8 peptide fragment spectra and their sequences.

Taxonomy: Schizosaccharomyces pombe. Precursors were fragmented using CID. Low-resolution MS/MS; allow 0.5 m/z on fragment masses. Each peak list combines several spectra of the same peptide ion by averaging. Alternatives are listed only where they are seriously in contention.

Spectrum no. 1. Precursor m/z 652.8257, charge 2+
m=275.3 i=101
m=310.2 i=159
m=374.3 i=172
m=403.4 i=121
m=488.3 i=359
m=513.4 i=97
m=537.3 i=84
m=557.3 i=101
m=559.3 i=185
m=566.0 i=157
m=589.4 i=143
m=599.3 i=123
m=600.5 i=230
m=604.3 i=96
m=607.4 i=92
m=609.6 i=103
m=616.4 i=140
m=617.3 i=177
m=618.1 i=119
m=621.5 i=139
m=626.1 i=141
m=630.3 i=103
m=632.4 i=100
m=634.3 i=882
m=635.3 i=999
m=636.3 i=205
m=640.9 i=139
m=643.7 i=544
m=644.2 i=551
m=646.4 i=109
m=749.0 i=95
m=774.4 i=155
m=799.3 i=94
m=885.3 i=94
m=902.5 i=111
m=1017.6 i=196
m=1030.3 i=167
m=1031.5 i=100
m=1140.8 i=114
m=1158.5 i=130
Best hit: SSLDQQSANVQK, probability 0.99
Mods: none; Bonds covered: 11 of 11; Order taken from the database: none
Matched peaks:
m=275.3 i=101 = y2
m=310.2 i=159 = n/a
m=374.3 i=172 = y3
m=403.4 i=121 = n/a
m=488.3 i=359 = y4
m=513.4 i=97 = n/a
m=537.3 i=84 = n/a
m=557.3 i=101 = n/a
m=559.3 i=185 = y5
m=566.0 i=157 = y10^2+
m=589.4 i=143 = n/a
m=599.3 i=123 = n/a
m=600.5 i=230 = n/a
m=604.3 i=96 = n/a
m=607.4 i=92 = n/a
m=609.6 i=103 = y11^2+
m=616.4 i=140 = n/a
m=617.3 i=177 = n/a
m=618.1 i=119 = n/a
m=621.5 i=139 = n/a
m=626.1 i=141 = n/a
m=630.3 i=103 = n/a
m=632.4 i=100 = n/a
m=634.3 i=882 = n/a
m=635.3 i=999 = n/a
m=636.3 i=205 = n/a
m=640.9 i=139 = n/a
m=643.7 i=544 = n/a
m=644.2 i=551 = precursor-H2O^2+
m=646.4 i=109 = y6
m=749.0 i=95 = n/a
m=774.4 i=155 = y7
m=799.3 i=94 = b8-H2O
m=885.3 i=94 = n/a
m=902.5 i=111 = y8
m=1017.6 i=196 = y9
m=1030.3 i=167 = n/a
m=1031.5 i=100 = n/a
m=1140.8 i=114 = n/a
m=1158.5 i=130 = b11

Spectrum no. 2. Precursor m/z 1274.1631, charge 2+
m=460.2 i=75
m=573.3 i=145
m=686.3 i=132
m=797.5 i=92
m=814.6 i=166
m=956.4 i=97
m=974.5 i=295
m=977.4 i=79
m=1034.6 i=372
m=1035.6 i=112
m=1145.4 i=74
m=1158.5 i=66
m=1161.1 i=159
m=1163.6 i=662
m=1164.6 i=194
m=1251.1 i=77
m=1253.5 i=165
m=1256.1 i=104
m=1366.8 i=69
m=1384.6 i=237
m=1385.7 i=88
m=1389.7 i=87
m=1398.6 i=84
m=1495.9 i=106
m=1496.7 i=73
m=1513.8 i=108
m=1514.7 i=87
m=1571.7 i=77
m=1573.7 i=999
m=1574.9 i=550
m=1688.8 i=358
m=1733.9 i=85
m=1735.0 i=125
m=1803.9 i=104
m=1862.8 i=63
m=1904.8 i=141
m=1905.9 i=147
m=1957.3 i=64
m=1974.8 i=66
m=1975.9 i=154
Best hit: LISSLETDDPSLIEGYQILDLGR, probability 0.99
Mods: none; Bonds covered: 13 of 22; Order taken from the database: S3-E6, P10-S11, D20-R23
Matched peaks:
m=460.2 i=75 = y4
m=573.3 i=145 = y5
m=686.3 i=132 = y6
m=797.5 i=92 = y7-NH3
m=814.6 i=166 = y7
m=956.4 i=97 = b9-H2O
m=974.5 i=295 = b9
m=977.4 i=79 = y8
m=1034.6 i=372 = y9
m=1035.6 i=112 = y9 isotope
m=1145.4 i=74 = y10-H2O
m=1158.5 i=66 = b11
m=1161.1 i=159 = y21^2+
m=1163.6 i=662 = y10
m=1164.6 i=194 = y10 isotope
m=1251.1 i=77 = n/a
m=1253.5 i=165 = b12-H2O
m=1256.1 i=104 = n/a
m=1366.8 i=69 = b13-H2O
m=1384.6 i=237 = b13
m=1385.7 i=88 = b13 isotope
m=1389.7 i=87 = y12
m=1398.6 i=84 = n/a
m=1495.9 i=106 = b14-H2O
m=1496.7 i=73 = n/a
m=1513.8 i=108 = b14
m=1514.7 i=87 = b14 isotope
m=1571.7 i=77 = n/a
m=1573.7 i=999 = y14
m=1574.9 i=550 = n/a
m=1688.8 i=358 = y15
m=1733.9 i=85 = b16
m=1735.0 i=125 = n/a
m=1803.9 i=104 = y16
m=1862.8 i=63 = n/a
m=1904.8 i=141 = y17
m=1905.9 i=147 = y17 isotope
m=1957.3 i=64 = n/a
m=1974.8 i=66 = b18
m=1975.9 i=154 = n/a

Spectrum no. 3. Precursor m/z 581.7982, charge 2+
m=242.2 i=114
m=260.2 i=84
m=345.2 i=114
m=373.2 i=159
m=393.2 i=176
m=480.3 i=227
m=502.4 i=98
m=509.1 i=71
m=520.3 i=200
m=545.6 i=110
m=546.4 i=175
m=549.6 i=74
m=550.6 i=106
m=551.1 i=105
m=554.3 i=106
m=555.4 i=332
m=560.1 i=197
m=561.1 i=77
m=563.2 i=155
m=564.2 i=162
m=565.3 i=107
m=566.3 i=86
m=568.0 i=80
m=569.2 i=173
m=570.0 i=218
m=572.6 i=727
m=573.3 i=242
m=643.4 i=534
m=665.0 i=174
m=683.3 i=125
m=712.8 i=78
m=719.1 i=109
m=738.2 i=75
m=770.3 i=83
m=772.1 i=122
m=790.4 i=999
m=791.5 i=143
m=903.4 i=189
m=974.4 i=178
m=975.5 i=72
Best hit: STAIFYSFAR, probability 0.99
Mods: none; Bonds covered: 6 of 9; Order taken from the database: S1-T2, F8-R10
Matched peaks:
m=242.2 i=114 = b3-H2O
m=260.2 i=84 = b3
m=345.2 i=114 = a4
m=373.2 i=159 = b4
m=393.2 i=176 = y3
m=480.3 i=227 = y4
m=502.4 i=98 = n/a
m=509.1 i=71 = n/a
m=520.3 i=200 = b5
m=545.6 i=110 = n/a
m=546.4 i=175 = n/a
m=549.6 i=74 = n/a
m=550.6 i=106 = n/a
m=551.1 i=105 = n/a
m=554.3 i=106 = n/a
m=555.4 i=332 = n/a
m=560.1 i=197 = n/a
m=561.1 i=77 = n/a
m=563.2 i=155 = n/a
m=564.2 i=162 = n/a
m=565.3 i=107 = n/a
m=566.3 i=86 = n/a
m=568.0 i=80 = n/a
m=569.2 i=173 = n/a
m=570.0 i=218 = n/a
m=572.6 i=727 = precursor-H2O^2+
m=573.3 i=242 = n/a
m=643.4 i=534 = y5
m=665.0 i=174 = n/a
m=683.3 i=125 = b6
m=712.8 i=78 = n/a
m=719.1 i=109 = n/a
m=738.2 i=75 = n/a
m=770.3 i=83 = b7
m=772.1 i=122 = n/a
m=790.4 i=999 = y6
m=791.5 i=143 = y6 isotope
m=903.4 i=189 = y7
m=974.4 i=178 = y8
m=975.5 i=72 = y8 isotope

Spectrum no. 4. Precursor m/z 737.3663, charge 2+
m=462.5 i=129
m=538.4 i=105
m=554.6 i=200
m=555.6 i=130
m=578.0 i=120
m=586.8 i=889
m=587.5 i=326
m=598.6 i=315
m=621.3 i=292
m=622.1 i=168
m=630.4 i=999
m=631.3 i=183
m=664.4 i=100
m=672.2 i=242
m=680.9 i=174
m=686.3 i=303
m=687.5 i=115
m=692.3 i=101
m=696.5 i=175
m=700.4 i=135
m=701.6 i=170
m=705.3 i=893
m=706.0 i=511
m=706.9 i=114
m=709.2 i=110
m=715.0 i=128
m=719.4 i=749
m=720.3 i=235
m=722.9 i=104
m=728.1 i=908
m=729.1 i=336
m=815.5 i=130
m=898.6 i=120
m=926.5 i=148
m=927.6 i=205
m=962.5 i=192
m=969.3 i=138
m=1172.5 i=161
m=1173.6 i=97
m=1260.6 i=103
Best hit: LTSPLM[Oxidation]ESHSVEK, probability 0.99
Mods: oxidation on M6; Bonds covered: 8 of 12; Order taken from the database: S8-E12
Matched peaks:
m=462.5 i=129 = n/a
m=538.4 i=105 = y9^2+
m=554.6 i=200 = n/a
m=555.6 i=130 = n/a
m=578.0 i=120 = n/a
m=586.8 i=889 = y10^2+
m=587.5 i=326 = n/a
m=598.6 i=315 = n/a
m=621.3 i=292 = n/a
m=622.1 i=168 = n/a
m=630.4 i=999 = y11^2+
m=631.3 i=183 = n/a
m=664.4 i=100 = b12^2+
m=672.2 i=242 = n/a
m=680.9 i=174 = y12^2+
m=686.3 i=303 = y6
m=687.5 i=115 = n/a
m=692.3 i=101 = n/a
m=696.5 i=175 = n/a
m=700.4 i=135 = n/a
m=701.6 i=170 = n/a
m=705.3 i=893 = n/a
m=706.0 i=511 = n/a
m=706.9 i=114 = n/a
m=709.2 i=110 = n/a
m=715.0 i=128 = n/a
m=719.4 i=749 = n/a
m=720.3 i=235 = n/a
m=722.9 i=104 = n/a
m=728.1 i=908 = precursor-H2O^2+
m=729.1 i=336 = n/a
m=815.5 i=130 = y7
m=898.6 i=120 = n/a
m=926.5 i=148 = n/a
m=927.6 i=205 = n/a
m=962.5 i=192 = y8
m=969.3 i=138 = n/a
m=1172.5 i=161 = y10
m=1173.6 i=97 = y10 isotope
m=1260.6 i=103 = n/a

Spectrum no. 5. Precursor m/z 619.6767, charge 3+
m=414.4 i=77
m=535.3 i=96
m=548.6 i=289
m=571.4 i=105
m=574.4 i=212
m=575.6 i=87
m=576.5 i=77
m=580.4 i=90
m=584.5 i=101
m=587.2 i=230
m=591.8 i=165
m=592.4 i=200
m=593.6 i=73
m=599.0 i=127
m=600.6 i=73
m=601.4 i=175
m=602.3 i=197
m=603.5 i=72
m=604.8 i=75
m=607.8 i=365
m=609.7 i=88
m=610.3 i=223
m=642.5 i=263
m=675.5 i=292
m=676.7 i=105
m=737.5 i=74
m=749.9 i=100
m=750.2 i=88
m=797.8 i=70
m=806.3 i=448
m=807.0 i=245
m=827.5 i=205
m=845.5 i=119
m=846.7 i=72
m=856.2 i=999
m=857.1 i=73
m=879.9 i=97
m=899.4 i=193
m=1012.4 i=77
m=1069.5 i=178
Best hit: LPGYFGTYLGLTSQIVK, probability 0.90
Mods: none; Bonds covered: 8 of 16; Order taken from the database: L1-Y8, S13-Q14
Matched peaks:
m=414.4 i=77 = y8-H2O^2+
m=535.3 i=96 = b10^2+
m=548.6 i=289 = n/a
m=571.4 i=105 = n/a
m=574.4 i=212 = y5
m=575.6 i=87 = y5 isotope
m=576.5 i=77 = n/a
m=580.4 i=90 = n/a
m=584.5 i=101 = n/a
m=587.2 i=230 = n/a
m=591.8 i=165 = b11^2+
m=592.4 i=200 = n/a
m=593.6 i=73 = n/a
m=599.0 i=127 = n/a
m=600.6 i=73 = n/a
m=601.4 i=175 = n/a
m=602.3 i=197 = n/a
m=603.5 i=72 = n/a
m=604.8 i=75 = n/a
m=607.8 i=365 = n/a
m=609.7 i=88 = n/a
m=610.3 i=223 = n/a
m=642.5 i=263 = b12^2+
m=675.5 i=292 = y6
m=676.7 i=105 = n/a
m=737.5 i=74 = n/a
m=749.9 i=100 = b14^2+
m=750.2 i=88 = n/a
m=797.8 i=70 = n/a
m=806.3 i=448 = b15^2+
m=807.0 i=245 = n/a
m=827.5 i=205 = y8-H2O
m=845.5 i=119 = y8
m=846.7 i=72 = n/a
m=856.2 i=999 = b16^2+
m=857.1 i=73 = n/a
m=879.9 i=97 = n/a
m=899.4 i=193 = b8
m=1012.4 i=77 = b9
m=1069.5 i=178 = b10

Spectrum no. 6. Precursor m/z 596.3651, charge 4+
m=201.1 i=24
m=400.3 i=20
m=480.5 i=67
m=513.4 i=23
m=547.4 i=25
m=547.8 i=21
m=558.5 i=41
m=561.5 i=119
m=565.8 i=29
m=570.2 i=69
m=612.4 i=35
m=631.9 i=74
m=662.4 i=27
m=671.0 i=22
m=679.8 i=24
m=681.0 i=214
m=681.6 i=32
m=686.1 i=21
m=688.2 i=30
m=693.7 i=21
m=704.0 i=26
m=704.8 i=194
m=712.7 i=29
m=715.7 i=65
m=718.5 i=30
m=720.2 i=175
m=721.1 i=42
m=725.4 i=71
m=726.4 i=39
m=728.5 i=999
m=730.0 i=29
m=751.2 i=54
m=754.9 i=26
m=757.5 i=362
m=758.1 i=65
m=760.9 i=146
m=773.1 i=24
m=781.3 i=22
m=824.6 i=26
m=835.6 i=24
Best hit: LSAAFVNLKPILPGHVLVIPQR, probability 0.99
Mods: none; Bonds covered: 10 of 21; Order taken from the database: F5-K9, P10-H15, P20-R22
Matched peaks:
m=201.1 i=24 = b2
m=400.3 i=20 = y3
m=480.5 i=67 = n/a
m=513.4 i=23 = y4
m=547.4 i=25 = n/a
m=547.8 i=21 = n/a
m=558.5 i=41 = n/a
m=561.5 i=119 = a6
m=565.8 i=29 = n/a
m=570.2 i=69 = n/a
m=612.4 i=35 = y5
m=631.9 i=74 = n/a
m=662.4 i=27 = n/a
m=671.0 i=22 = n/a
m=679.8 i=24 = n/a
m=681.0 i=214 = y18^3+
m=681.6 i=32 = n/a
m=686.1 i=21 = n/a
m=688.2 i=30 = n/a
m=693.7 i=21 = n/a
m=704.0 i=26 = n/a
m=704.8 i=194 = y19^3+
m=712.7 i=29 = n/a
m=715.7 i=65 = n/a
m=718.5 i=30 = n/a
m=720.2 i=175 = y13^2+
m=721.1 i=42 = n/a
m=725.4 i=71 = y6
m=726.4 i=39 = y6 isotope
m=728.5 i=999 = y20^3+
m=730.0 i=29 = n/a
m=751.2 i=54 = n/a
m=754.9 i=26 = n/a
m=757.5 i=362 = y21^3+
m=758.1 i=65 = n/a
m=760.9 i=146 = n/a
m=773.1 i=24 = n/a
m=781.3 i=22 = n/a
m=824.6 i=26 = y7
m=835.6 i=24 = n/a

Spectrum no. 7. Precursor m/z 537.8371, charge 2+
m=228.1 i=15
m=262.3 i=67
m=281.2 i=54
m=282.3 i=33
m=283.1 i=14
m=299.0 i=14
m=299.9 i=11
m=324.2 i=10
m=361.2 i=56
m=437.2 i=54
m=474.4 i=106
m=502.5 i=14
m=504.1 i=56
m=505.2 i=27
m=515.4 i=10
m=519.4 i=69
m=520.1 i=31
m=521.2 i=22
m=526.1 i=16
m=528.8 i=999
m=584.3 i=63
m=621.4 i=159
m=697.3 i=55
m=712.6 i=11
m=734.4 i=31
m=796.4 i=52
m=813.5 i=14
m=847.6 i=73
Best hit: QVLLFLVSR, probability 0.99
Mods: none; Bonds covered: 6 of 8; Order taken from the database: Q1-V2, S8-R9
Matched peaks:
m=228.1 i=15 = b2
m=262.3 i=67 = y2
m=281.2 i=54 = n/a
m=282.3 i=33 = n/a
m=283.1 i=14 = n/a
m=299.0 i=14 = n/a
m=299.9 i=11 = n/a
m=324.2 i=10 = b3-NH3
m=361.2 i=56 = y3
m=437.2 i=54 = b4-NH3
m=474.4 i=106 = y4
m=502.5 i=14 = n/a
m=504.1 i=56 = n/a
m=505.2 i=27 = n/a
m=515.4 i=10 = n/a
m=519.4 i=69 = n/a
m=520.1 i=31 = n/a
m=521.2 i=22 = n/a
m=526.1 i=16 = n/a
m=528.8 i=999 = precursor-H2O^2+
m=584.3 i=63 = b5-NH3
m=621.4 i=159 = y5
m=697.3 i=55 = n/a
m=712.6 i=11 = n/a
m=734.4 i=31 = y6
m=796.4 i=52 = n/a
m=813.5 i=14 = b7
m=847.6 i=73 = y7

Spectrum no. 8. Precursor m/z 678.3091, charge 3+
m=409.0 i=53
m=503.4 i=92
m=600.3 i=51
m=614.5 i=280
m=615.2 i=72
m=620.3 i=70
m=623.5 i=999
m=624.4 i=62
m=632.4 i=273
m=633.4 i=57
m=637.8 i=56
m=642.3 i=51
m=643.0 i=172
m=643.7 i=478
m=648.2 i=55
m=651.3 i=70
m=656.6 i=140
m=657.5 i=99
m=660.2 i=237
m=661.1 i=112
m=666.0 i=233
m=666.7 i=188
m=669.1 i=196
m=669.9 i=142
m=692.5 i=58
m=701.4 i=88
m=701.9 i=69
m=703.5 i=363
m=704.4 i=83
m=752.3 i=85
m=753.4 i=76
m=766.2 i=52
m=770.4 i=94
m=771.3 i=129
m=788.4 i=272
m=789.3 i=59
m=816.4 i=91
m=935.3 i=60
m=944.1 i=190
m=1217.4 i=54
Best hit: ISTEDNQPDGC[Carbamidomethyl]LAEENLK, probability 0.90
Mods: carbamidomethylation on C11; Bonds covered: 7 of 17; Order taken from the database: I1-N6, P8-C11, E15-L17
Matched peaks:
m=409.0 i=53 = y7^2+
m=503.4 i=92 = y4
m=600.3 i=51 = b11-H2O^2+
m=614.5 i=280 = y11-H2O^2+ or y5-H2O
m=615.2 i=72 = n/a
m=620.3 i=70 = n/a
m=623.5 i=999 = y11^2+
m=624.4 i=62 = n/a
m=632.4 i=273 = y5
m=633.4 i=57 = y5 isotope
m=637.8 i=56 = n/a
m=642.3 i=51 = b6-H2O
m=643.0 i=172 = n/a
m=643.7 i=478 = n/a
m=648.2 i=55 = n/a
m=651.3 i=70 = n/a
m=656.6 i=140 = n/a
m=657.5 i=99 = n/a
m=660.2 i=237 = b6
m=661.1 i=112 = b6 isotope
m=666.0 i=233 = b12^2+
m=666.7 i=188 = n/a
m=669.1 i=196 = n/a
m=669.9 i=142 = n/a
m=692.5 i=58 = b13-H2O^2+
m=701.4 i=88 = b13^2+
m=701.9 i=69 = n/a
m=703.5 i=363 = y6
m=704.4 i=83 = y6 isotope
m=752.3 i=85 = n/a
m=753.4 i=76 = n/a
m=766.2 i=52 = b14^2+
m=770.4 i=94 = b7-H2O
m=771.3 i=129 = b7-NH3
m=788.4 i=272 = b7
m=789.3 i=59 = b7 isotope
m=816.4 i=91 = y7
m=935.3 i=60 = n/a
m=944.1 i=190 = b17^2+
m=1217.4 i=54 = b11